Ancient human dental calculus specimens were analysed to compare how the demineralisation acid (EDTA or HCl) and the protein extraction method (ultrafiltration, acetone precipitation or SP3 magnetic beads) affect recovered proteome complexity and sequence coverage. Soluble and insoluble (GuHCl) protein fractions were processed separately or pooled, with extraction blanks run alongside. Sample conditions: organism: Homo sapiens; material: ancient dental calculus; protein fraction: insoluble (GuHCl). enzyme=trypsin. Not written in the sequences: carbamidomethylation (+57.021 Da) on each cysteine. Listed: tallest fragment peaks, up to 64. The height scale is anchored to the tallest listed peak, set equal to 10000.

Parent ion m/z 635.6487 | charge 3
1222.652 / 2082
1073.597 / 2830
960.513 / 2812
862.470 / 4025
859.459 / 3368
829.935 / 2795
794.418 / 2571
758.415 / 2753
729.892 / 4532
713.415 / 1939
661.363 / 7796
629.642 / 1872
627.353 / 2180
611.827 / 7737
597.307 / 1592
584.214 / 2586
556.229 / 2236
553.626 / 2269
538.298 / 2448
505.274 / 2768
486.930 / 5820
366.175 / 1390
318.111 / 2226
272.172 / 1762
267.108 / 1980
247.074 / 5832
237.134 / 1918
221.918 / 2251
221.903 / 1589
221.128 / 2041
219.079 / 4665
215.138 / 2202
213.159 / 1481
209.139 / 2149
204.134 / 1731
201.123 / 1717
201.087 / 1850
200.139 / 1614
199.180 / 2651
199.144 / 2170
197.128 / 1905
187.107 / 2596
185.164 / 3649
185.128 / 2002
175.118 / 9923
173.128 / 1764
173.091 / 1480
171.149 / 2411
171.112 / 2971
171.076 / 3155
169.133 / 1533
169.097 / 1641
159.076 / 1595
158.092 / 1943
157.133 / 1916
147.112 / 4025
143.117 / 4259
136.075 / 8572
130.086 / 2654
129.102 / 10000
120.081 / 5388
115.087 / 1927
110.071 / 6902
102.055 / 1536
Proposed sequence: DMAEHVFNVGTGK(me)GSSVR
Probability correct: 85%
Modified residues: methylation on K13 | Share of listed intensity explained: 43% | Bond coverage: 10 of 17 | Neutral mass: 1903.924 Da
Annotated peaks:
m/z 175.118: y(1)
m/z 661.363: y(13)²⁺
m/z 611.827: y(12)²⁺
m/z 110.071: H immonium
m/z 247.074: b(2)
m/z 120.081: F immonium
m/z 219.079: a(2)
m/z 729.892: y(14)²⁺
m/z 862.470: y(9)
m/z 829.935: y(16)²⁺
m/z 505.274: y(5)
m/z 584.214: b(5)
m/z 794.418: y(15)²⁺
m/z 538.298: y(11)²⁺
m/z 553.626: y(16)³⁺
m/z 318.111: b(3)
m/z 1222.652: y(12)
m/z 158.092: y(1)-NH3
m/z 629.642: parent-H2O³⁺
m/z 597.307: y(17)³⁺
m/z 102.055: E immonium
m/z 366.175: internal-EHV